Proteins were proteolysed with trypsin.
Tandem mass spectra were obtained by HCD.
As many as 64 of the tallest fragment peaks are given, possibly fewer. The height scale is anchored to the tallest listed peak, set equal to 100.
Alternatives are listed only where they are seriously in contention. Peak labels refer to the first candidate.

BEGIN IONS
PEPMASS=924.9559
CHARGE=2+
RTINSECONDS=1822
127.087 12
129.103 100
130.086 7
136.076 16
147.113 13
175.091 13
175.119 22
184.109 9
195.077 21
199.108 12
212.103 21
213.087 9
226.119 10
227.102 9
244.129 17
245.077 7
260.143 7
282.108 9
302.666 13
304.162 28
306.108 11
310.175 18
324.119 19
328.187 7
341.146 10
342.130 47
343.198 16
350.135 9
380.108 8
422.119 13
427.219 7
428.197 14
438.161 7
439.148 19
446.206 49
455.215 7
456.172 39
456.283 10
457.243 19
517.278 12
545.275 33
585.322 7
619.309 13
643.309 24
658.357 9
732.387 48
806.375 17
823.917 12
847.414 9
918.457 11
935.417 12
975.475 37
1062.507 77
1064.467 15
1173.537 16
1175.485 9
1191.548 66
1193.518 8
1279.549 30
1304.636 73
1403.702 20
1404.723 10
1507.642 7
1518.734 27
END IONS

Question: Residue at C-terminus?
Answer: The residue is arginine (R).

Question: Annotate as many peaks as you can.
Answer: a2 = 175.091, y1 = 175.119, KD internal = 244.129, MK internal = 260.143, y2 = 304.162, DVL internal = 328.187, KDV internal = 343.198, b4-18 = 428.197, b4 = 446.206, KDVL internal = 456.283, a5 = 517.278, b5 = 545.275, y5 = 619.309, b6 = 658.357, y6 = 732.387, y15(2+) = 823.917, y7 = 847.414, y8 = 918.457, y9 = 975.475, y10 = 1062.507, y11-18 = 1173.537, y11 = 1191.548, y12 = 1304.636, y13 = 1403.702, y14 = 1518.734

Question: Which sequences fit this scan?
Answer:
- AMKDVLESGADLSVEER, secure, 99%